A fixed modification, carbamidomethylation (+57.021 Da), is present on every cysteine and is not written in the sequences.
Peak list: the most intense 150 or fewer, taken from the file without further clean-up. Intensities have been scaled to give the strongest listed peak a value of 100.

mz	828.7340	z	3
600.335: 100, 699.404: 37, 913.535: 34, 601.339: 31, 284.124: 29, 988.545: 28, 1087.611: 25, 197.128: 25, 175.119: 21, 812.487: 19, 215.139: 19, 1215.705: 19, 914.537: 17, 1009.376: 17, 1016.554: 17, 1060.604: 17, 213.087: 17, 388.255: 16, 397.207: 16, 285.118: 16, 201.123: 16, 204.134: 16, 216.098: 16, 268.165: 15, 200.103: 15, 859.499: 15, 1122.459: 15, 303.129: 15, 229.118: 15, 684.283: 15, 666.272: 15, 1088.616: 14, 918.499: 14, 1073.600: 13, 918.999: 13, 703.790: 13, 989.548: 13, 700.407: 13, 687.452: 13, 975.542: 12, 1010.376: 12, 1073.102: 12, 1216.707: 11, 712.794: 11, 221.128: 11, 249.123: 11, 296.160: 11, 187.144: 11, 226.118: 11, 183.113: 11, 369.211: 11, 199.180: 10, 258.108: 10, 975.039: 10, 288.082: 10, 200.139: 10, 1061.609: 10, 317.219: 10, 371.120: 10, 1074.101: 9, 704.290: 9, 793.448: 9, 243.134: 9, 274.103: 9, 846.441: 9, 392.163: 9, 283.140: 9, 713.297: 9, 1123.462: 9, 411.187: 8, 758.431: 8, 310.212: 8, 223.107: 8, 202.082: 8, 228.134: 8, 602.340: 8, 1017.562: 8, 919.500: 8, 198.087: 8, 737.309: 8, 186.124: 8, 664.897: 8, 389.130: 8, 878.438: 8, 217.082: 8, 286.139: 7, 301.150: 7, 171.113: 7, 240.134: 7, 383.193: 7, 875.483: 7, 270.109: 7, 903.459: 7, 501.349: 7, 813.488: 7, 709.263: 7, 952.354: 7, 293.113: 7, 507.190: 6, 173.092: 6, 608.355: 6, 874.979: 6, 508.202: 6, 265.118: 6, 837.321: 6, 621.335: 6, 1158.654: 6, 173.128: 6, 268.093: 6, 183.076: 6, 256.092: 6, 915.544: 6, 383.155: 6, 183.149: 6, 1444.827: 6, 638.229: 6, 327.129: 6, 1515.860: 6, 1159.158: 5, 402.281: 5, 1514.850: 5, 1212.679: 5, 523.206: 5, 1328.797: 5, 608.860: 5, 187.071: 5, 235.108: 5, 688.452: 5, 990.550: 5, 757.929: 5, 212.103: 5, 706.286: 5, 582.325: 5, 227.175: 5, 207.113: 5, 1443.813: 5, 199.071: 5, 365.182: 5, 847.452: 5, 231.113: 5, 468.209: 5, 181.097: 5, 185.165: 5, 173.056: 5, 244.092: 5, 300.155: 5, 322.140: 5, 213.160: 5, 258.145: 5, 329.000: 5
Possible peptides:
* M[Oxidation]PFMDAQDGISNTFTIVPDALGK (prob. 0.85)
* MPFM[Oxidation]DAQDGISNTFTIVPDALGK (prob. 0.10)
The doubt is over which residue is modified.
Chemical formula: C109H170N26O36S2; Theoretical neutral mass: 2483.1712 Da; Intensity explained: 35%; From protein: Formate acetyltransferase (pflB, C7G8N9); Order not fixed by the main ion series: M1-F3, S11-T13, P18-D19, G22-K23
Fragment matches (top candidate):
181.097  b2-CH4SO
186.124  y2-H2O
204.134  y2
240.134  internal-GIS-H2O
258.145  internal-GIS
284.124  internal-PDA
285.118  internal-SNT-H2O
286.139  internal-DGI
300.155  internal-DAL
303.129  internal-SNT
310.212  internal-IVP
317.219  y3
383.193  internal-VPDA
388.255  y4
392.163  b3
397.207  internal-PDAL
523.206  b4
582.325  y6-H2O
600.335  y6
601.339  y6 isotope
602.340  y6 2nd isotope
638.229  b5
699.404  y7
700.407  y7 isotope
709.263  b6
812.487  y8
813.488  y8 isotope
837.321  b7
913.535  y9
914.537  y9 isotope
915.544  y9 2nd isotope
952.354  b8
1009.376  b9
1010.376  b9 isotope
1060.604  y10
1061.609  y10 isotope
1122.459  b10
1123.462  b10 isotope

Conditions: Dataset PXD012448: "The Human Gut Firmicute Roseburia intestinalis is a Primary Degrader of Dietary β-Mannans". The sample was prepared from Roseburia intestinalis L1-82. Peptides were produced with trypsin as the protease. The mass spectrometer used was Q Exactive, with HCD as the fragmentation method.